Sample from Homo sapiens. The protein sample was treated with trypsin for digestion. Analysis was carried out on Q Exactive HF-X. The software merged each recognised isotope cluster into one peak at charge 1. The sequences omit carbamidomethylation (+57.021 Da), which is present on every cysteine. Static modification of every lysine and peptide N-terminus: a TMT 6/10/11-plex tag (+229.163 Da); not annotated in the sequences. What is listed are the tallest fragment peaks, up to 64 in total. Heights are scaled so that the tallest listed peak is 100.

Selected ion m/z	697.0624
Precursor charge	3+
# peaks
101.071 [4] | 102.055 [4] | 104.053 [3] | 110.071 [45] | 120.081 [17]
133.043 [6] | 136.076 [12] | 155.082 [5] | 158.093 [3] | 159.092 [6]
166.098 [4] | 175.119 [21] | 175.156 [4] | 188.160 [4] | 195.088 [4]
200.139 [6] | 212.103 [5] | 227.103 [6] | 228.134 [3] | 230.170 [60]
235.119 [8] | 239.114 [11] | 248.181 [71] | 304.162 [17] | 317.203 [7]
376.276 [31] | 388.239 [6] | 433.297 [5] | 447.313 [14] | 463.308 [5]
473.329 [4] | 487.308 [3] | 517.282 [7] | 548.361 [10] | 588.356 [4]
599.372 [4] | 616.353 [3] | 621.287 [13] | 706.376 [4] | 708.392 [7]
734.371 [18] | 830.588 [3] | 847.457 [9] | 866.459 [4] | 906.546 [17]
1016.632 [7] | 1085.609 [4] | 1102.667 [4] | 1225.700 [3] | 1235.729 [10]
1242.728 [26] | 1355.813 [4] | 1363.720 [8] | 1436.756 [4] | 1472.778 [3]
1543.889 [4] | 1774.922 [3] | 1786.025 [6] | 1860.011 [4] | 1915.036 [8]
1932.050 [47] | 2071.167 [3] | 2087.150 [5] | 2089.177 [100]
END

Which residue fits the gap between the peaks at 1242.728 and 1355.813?
Subtraction gives 113.085, which matches the residue mass of leucine or isoleucine (L/I) (113.084).

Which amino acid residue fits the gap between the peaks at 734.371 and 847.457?
The spacing of 113.086 matches leucine or isoleucine (L/I), whose residue mass is 113.084.

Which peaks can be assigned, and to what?
- 175.119: y1 +R
- 304.162: y2 +E
- 1016.632: y6
- 1242.728: y8 +PE
- 1355.813: y9 +L
- 317.203: b1 +S
- 621.287: b4 +CGS
- 734.371: b5 +L
- 847.457: b6 +L
- 1543.889: b10
- 1786.025: b12 +LE
- 158.093: y1-NH3
- 1225.700: y8-NH3
- 706.376: a5
- 2089.177: parent
- 102.055: E immonium
- 133.043: C(cam) immonium
- 230.170: whole tag

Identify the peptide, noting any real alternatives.
1. SCGSLLPELKLEER (99%)

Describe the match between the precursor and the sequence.
Theory gives m/z 697.0624; the error is then 0.0 ppm.